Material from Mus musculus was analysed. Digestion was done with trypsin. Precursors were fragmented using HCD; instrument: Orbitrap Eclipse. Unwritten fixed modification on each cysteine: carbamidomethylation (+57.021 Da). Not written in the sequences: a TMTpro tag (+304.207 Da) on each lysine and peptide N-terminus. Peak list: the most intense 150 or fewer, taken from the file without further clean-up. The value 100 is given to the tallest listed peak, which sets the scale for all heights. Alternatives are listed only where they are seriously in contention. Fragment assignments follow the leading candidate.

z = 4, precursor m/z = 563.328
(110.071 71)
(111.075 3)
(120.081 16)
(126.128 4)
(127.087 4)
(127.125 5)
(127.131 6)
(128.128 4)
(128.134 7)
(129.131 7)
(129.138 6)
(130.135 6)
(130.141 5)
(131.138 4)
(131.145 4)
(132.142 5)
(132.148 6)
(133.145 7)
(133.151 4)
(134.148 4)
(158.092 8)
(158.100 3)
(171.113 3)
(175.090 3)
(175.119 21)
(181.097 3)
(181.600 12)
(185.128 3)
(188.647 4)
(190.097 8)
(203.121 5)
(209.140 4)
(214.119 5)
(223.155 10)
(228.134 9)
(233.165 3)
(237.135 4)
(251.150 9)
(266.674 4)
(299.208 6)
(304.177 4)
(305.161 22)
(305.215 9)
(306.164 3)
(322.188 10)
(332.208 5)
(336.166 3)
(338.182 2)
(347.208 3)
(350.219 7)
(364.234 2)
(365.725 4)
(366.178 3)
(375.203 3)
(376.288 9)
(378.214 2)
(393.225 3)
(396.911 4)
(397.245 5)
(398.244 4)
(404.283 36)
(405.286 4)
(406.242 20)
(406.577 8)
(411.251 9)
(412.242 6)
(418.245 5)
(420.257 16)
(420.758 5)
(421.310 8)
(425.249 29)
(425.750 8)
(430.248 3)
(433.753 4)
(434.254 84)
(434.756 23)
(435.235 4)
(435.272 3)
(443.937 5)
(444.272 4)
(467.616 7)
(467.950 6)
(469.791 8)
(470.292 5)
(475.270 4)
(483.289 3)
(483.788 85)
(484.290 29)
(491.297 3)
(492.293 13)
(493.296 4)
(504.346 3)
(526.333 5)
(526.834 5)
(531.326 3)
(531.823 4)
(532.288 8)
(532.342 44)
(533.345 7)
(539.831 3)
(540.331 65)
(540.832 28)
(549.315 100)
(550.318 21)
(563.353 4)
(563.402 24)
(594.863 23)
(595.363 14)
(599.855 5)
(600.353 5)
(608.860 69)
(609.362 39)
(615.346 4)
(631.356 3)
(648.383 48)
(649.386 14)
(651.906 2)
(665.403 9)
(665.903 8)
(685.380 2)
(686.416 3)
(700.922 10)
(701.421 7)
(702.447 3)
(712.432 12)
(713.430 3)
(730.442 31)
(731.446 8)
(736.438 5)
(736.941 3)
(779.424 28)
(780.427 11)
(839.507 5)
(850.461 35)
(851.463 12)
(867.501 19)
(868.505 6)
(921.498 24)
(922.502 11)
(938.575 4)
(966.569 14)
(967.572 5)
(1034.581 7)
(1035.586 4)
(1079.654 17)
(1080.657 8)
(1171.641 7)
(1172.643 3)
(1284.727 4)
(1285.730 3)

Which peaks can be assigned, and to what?
* 175.119 = y1 +R
* 322.188 = y2 +F
* 435.272 = y3 +L
* 492.293 = y4 +G
* 549.315 = y5 +G
* 648.383 = y6 +V
* 779.424 = y7 +M
* 850.461 = y8 +A
* 921.498 = y9 +A
* 1034.581 = y10 +L
* 1171.641 = y11 +H
* 1284.727 = y12 +I
* 404.283 = b1 +V
* 532.342 = b2 +Q
* 730.442 = b4 +PT
* 867.501 = b5 +H
* 434.254 = b5^2
* 966.569 = b6 +V
* 483.788 = b6^2
* 1079.654 = b7 +I
* 540.331 = b7^2
* 608.860 = b8^2 +H
* 406.242 = b8^3
* 665.403 = b9^2 +L
* 443.937 = b9^3
* 700.922 = b10^2 +A
* 467.616 = b10^3
* 736.438 = b11^2 +A
* 491.297 = b11^3
* 158.092 = y1-NH3
* 304.177 = y2-H2O
* 305.161 = y2-NH3
* 418.245 = y3-NH3
* 475.270 = y4-NH3
* 532.288 = y5-NH3
* 631.356 = y6-NH3
* 712.432 = b4-H2O
* 425.249 = b5-H2O^2
* 531.326 = b7-H2O^2
* 599.855 = b8-H2O^2
* 600.353 = b8-NH3^2
* 376.288 = a1
* 504.346 = a2
* 702.447 = a4
* 839.507 = a5
* 938.575 = a6
* 171.113 = GL internal
* 185.128 = LA internal
* 209.140 = HV-CO internal
* 214.119 = VGG internal
* 223.155 = IH-CO internal
* 228.134 = GGL internal
* 237.135 = HV internal
* 251.150 = IH internal
* 336.166 = PTH internal
* 338.182 = THV internal
* 350.219 = HVI internal
* 364.234 = IHL internal
* 375.203 = GGLF internal
* 393.225 = HLAA internal
* 435.235 = PTHV internal
* 685.380 = PTHVIH internal
* 110.071 = imm. H
* 120.081 = imm. F
* 305.215 = tag ion
* 126.128 = reporter ion
* 127.125 = reporter ion
* 127.131 = reporter ion
* 128.128 = reporter ion
* 128.134 = reporter ion
* 129.131 = reporter ion
* 129.138 = reporter ion
* 130.135 = reporter ion
* 130.141 = reporter ion
* 131.138 = reporter ion
* 131.145 = reporter ion
* 132.142 = reporter ion
* 132.148 = reporter ion
* 133.145 = reporter ion
* 133.151 = reporter ion
* 134.148 = reporter ion
* 111.075 = imm. H M+1
* 306.164 = y2-NH3 M+1
* 405.286 = b1 M+1
* 406.577 = b8^3 M+1
* 425.750 = b5-H2O^2 M+1
* 434.756 = b5^2 M+1
* 444.272 = b9^3 M+1
* 467.950 = b10^3 M+1
* 484.290 = b6^2 M+1
* 493.296 = y4 M+1
* 531.823 = b7-H2O^2 M+1
* 533.345 = b2 M+1
* 540.832 = b7^2 M+1
* 550.318 = y5 M+1
* 609.362 = b8^2 M+1
* 649.386 = y6 M+1
* 665.903 = b9^2 M+1
* 701.421 = b10^2 M+1
* 713.430 = b4-H2O M+1
* 731.446 = b4 M+1
* 736.941 = b11^2 M+1
* 780.427 = y7 M+1
* 851.463 = y8 M+1
* 868.505 = b5 M+1
* 922.502 = y9 M+1
* 967.572 = b6 M+1
* 1035.586 = y10 M+1
* 1080.657 = b7 M+1
* 1172.643 = y11 M+1
* 1285.730 = y12 M+1

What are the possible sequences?
VQPTHVIHLAAMVGGLFR (very high, 99%)

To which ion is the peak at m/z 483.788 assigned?
m/z 483.788 is b6^2: the first 6 residues (VQPTHV), charge 2+.